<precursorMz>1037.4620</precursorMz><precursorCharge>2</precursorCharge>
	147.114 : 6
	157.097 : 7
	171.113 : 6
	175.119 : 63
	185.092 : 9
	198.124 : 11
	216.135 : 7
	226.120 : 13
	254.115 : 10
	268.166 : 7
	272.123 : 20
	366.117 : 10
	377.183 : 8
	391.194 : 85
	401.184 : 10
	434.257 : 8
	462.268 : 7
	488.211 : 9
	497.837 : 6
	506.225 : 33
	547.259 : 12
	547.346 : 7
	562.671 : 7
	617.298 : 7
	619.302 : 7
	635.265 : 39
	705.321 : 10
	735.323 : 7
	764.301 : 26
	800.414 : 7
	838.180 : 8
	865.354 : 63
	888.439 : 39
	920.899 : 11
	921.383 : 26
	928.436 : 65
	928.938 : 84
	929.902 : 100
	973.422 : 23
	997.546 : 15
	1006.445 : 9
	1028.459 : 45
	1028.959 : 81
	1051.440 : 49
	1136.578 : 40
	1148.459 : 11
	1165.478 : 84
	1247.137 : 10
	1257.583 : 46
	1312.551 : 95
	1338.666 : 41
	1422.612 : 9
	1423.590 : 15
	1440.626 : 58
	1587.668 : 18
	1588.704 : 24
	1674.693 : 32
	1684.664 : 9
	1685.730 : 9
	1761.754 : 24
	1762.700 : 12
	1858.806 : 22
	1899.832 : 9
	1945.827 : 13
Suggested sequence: KSPSSFQFNWTEEDTDR
Assignment confidence: 0.99
PTMs: none
Chemical formula: C90H128N24O33
Matched intensity: 67%
Bonds covered: 15 of 16
Peak assignments:
int. SP-CO 157.10
y1 175.12
int. SP 185.09
b2-H2O 198.12
b2 216.14
int. SPS-H2O 254.12
int. SPS 272.12
y3 391.19
y4-H2O 488.21
y4 506.23
b6-NH3 617.30
y5 635.27
y6 764.30
y7 865.35
y15-H2O(2+) 920.90
y15-NH3(2+) 921.38
y15(2+) 929.90
y16(2+) 973.42
precursor-H2O(2+) 1028.46
precursor-NH3(2+) 1028.96
y8 1051.44
y9-NH3 1148.46
y9 1165.48
y10 1312.55
b12-NH3 1422.61
y11-NH3 1423.59
y11 1440.63
y12 1587.67
y13 1674.69
y14 1761.75
y15 1858.81
b16 1899.83
y16 1945.83

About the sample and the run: Organism of origin: Homo sapiens. Experimental condition: treatment: SP1 motif DNA; method: label-free; digestion: trypsin and LysC. Peptides were produced with trypsin as the protease. These are HCD spectra.